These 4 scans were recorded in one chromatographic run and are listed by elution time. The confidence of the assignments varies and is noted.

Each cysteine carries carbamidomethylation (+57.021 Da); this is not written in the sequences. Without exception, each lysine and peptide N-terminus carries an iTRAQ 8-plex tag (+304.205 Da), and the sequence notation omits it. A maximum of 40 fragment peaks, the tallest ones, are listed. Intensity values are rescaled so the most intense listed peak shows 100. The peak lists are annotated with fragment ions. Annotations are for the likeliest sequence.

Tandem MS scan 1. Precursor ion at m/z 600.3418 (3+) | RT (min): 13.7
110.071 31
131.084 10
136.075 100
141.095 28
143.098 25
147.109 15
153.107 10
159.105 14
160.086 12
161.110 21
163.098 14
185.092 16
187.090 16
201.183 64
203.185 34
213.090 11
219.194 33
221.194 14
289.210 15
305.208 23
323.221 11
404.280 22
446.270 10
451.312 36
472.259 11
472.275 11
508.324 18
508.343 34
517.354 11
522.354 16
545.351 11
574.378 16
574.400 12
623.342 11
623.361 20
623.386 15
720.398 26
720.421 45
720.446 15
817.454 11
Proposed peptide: no confident match
Neutral mass: 1798.004 Da

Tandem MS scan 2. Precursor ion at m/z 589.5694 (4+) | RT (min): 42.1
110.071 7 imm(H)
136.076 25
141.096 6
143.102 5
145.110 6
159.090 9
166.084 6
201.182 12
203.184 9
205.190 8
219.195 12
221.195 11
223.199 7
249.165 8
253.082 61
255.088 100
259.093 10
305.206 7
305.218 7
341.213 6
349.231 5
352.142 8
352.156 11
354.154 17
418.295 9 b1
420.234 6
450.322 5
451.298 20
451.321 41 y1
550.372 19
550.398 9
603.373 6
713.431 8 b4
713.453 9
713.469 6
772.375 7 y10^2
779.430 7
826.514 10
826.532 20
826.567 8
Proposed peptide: LGTHVIECMTLTEDK, probability 0.45; alternatively none of these, probability 0.55
Neutral mass: 2354.248 Da

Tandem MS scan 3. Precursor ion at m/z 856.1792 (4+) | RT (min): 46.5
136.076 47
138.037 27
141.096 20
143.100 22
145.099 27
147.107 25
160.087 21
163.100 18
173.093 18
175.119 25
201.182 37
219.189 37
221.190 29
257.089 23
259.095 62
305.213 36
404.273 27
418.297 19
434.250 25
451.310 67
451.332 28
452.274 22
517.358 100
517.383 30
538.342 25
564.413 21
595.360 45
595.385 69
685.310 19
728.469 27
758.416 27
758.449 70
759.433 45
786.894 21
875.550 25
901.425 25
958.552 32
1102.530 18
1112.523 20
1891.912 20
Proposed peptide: none found
Neutral mass: 3420.688 Da

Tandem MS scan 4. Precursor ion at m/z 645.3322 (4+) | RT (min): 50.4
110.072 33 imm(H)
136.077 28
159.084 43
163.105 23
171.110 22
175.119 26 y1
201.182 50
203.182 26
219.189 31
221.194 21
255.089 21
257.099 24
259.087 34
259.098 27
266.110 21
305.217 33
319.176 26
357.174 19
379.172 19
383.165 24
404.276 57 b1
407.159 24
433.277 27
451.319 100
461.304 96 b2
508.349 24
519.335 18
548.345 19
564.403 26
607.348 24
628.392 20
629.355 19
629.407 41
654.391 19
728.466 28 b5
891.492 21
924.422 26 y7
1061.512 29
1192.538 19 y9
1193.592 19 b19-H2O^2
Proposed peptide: VGPAVPTVDFVMHSDDVFWR, probability 0.75; alternatively none of these, probability 0.25
Neutral mass: 2577.300 Da

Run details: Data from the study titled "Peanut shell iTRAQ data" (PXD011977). The sample derives from Arachis hypogaea. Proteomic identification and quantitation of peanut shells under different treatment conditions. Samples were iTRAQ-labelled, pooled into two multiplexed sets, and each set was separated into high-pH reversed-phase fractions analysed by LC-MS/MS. The sample: run type: fraction series; material: shell; extract: high-pH reversed-phase peptide fraction; itraq channels: mixed treatment conditions. Peptides were produced with trypsin as the protease. MS instrument: TripleTOF 5600.